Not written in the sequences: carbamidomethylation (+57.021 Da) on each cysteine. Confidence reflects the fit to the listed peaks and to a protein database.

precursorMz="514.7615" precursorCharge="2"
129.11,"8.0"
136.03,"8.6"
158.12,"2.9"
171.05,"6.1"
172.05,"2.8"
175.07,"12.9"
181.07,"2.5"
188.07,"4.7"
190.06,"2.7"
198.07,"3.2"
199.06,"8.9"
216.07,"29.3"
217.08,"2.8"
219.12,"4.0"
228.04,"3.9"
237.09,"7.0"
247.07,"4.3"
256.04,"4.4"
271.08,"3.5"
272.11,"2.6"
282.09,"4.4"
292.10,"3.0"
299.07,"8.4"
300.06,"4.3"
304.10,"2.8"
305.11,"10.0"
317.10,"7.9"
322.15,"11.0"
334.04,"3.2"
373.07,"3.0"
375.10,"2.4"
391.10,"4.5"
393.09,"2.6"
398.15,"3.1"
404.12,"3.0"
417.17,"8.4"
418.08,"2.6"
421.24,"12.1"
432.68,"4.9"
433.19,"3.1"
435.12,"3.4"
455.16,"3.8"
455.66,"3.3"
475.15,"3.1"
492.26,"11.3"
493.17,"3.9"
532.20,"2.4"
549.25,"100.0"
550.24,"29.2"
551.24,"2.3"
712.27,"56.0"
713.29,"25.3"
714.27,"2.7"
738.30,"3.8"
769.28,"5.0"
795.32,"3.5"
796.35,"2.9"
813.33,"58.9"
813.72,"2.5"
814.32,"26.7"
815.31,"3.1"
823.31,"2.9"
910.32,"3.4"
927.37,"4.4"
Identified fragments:
| m/z | ion |
|---|---|
| 136.03 | imm. Y |
| 158.12 | y1-NH3 |
| 175.07 | y1 |
| 188.07 | a2 |
| 198.07 | b2-H2O |
| 199.06 | b2-NH3 |
| 216.07 | b2 |
| 299.07 | b3-H2O |
| 304.10 | y2-H2O |
| 305.11 | y2-NH3 |
| 317.10 | b3 |
| 322.15 | y2 |
| 421.24 | y3 |
| 492.26 | y4 |
| 493.17 | y4 isotope |
| 532.20 | y5-NH3 |
| 549.25 | y5 |
| 550.24 | y5 isotope |
| 712.27 | y6 |
| 713.29 | y6 isotope |
| 795.32 | y7-H2O |
| 813.33 | y7 |
| 927.37 | y8 |
Leading candidate: TNTYGAVFR
Probability correct: 0.99
Modified residues: none | Calculated mass: 1027.5087 Da | Mass error: -0.2 ppm | Source protein: Asparagine--tRNA ligase (asnS, Q112U9) | Position in protein: 128-136

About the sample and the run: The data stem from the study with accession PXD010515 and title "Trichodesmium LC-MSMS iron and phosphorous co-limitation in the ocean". The sample originates from Trichodesmium erythraeum IMS101. Recorded for this sample: strain: IMS101. Enzymatic digestion was performed using trypsin. Analysis was carried out on Orbitrap Fusion. Fragment masses are of low resolution, good to about 0.5 m/z.